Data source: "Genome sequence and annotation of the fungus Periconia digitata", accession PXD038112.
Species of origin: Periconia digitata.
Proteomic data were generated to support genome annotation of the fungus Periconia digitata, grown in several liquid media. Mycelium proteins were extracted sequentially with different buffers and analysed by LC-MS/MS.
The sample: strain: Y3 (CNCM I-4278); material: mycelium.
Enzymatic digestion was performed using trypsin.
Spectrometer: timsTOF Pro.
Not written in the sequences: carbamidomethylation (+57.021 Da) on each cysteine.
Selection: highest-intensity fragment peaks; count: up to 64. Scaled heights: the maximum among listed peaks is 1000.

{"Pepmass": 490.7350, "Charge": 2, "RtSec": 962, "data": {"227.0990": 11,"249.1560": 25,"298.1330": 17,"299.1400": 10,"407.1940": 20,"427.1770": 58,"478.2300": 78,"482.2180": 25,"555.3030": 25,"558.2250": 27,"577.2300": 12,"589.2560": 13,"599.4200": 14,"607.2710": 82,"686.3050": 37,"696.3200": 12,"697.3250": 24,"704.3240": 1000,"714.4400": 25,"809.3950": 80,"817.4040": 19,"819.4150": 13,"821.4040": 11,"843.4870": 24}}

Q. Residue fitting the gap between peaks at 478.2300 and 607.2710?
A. Gap 129.0410: glutamate (E), residue mass 129.0426.

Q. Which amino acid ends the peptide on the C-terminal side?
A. Residue: lysine (K).

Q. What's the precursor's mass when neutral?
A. 979.455 Da, the result of (m/z minus 1.00728) times 2.

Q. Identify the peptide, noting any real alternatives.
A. YLPEAEMK 99%

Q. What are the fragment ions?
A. 407.1940 y3; 478.2300 y4; 607.2710 y5; 704.3240 y6; 817.4040 y7; 589.2560 y5-H2O; 249.1560 a2; 227.0990 internal PE; 427.1770 internal PEAE

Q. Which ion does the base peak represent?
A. The m/z 704.3240 peak is y6, meaning the last 6 residues (PEAEMK), charge 1+.

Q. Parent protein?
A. Serine/threonine-protein phosphatase (PDIGIT_LOCUS753, A0A9W4XPE8), residues 33 to 40.

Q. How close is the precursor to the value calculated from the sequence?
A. The m/z calculates to 490.7415, so the error is -13.3 ppm.